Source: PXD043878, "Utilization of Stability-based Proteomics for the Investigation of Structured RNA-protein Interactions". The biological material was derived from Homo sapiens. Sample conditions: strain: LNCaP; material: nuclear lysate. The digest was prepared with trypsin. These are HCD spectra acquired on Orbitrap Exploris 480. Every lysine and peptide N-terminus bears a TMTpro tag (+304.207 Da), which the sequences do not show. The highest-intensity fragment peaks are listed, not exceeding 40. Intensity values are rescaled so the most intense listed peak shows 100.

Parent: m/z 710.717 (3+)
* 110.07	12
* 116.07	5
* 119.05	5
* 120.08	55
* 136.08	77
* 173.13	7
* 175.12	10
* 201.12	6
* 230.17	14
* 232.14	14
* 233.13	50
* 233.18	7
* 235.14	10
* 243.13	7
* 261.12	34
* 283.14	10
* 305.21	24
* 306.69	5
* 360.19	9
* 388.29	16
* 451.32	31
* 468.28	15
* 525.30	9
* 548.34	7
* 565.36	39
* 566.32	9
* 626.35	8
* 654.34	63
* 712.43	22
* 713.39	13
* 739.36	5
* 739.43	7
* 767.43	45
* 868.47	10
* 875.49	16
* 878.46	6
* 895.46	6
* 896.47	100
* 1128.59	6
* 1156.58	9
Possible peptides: {"YGELEPYVYFNK": 0.99}
Chemical formula: C90[13C]14H150N16[15N]4O27 | Matched intensity: 81% | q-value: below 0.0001 | From protein: Sideroflexin-2 (SFXN2, Q96NB2) | Location: 309-320
Fragment assignments: 451.32 (y1), 565.36 (y2), 712.43 (y3), 875.49 (y4), 468.28 (b1), 525.30 (b2), 654.34 (b3), 767.43 (b4), 896.47 (b5), 1156.58 (b7), 548.34 (y2-NH3), 878.46 (b5-H2O), 626.35 (a3), 739.43 (a4), 868.47 (a5), 1128.59 (a7), 233.13 (internal PY-CO), 243.13 (internal EL), 261.12 (internal PY), 360.19 (internal PYV), 120.08 (Imm-F), 136.08 (Imm-Y), 305.21 (tag ion)